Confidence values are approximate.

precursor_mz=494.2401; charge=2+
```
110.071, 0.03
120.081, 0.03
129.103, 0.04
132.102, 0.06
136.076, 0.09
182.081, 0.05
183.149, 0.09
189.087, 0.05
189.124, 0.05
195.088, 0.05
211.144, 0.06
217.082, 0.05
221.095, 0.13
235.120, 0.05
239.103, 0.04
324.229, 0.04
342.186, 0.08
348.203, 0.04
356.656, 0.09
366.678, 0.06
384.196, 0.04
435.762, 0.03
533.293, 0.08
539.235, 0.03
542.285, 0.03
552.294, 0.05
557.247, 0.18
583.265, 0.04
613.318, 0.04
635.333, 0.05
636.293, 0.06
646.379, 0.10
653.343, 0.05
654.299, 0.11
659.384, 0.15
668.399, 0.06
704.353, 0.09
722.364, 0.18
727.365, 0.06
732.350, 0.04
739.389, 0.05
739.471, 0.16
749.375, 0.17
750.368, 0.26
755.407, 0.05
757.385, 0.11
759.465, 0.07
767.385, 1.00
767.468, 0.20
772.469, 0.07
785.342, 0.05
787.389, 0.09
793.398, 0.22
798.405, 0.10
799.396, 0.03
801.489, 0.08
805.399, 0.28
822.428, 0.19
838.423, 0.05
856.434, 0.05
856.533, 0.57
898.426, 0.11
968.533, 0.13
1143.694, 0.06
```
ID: LPHGFTNMA
Reliability: 0.99
Calculated monoisotopic mass: 986.4644 Da; Matched intensity: 33%; Cleavages seen: 6 of 8; From protein: Ataxin-2-like protein (ATXN2L, Q8WWM7); Protein's organism: Homo sapiens; Neutral mass: 986.466 Da; Order taken from the database: L1-P2, G4-F5
Fragment assignments: Imm-H 110.07 | Imm-F 120.08 | a2 183.15 | b2 211.14 | y2 221.10 | b3 348.20 | b7++ 384.20 | b5 552.29 | b6-H2O 635.33 | b6 653.34 | internal PHGFTN 654.30 | a7 739.39 | b7-H2O 749.38 | b7-NH3 750.37 | b7 767.39 | b8 898.43

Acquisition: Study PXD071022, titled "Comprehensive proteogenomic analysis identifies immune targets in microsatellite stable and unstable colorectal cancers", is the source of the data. Organism: Homo sapiens. Recorded for this sample: material: primary tumor tissue (large intestine); clinical group: mucinous adenocarcinoma; extract: HLA class I peptides (W6/32 immunoprecipitation). Protease treatment was omitted before the peptides were measured. MS instrument: Orbitrap Ascend.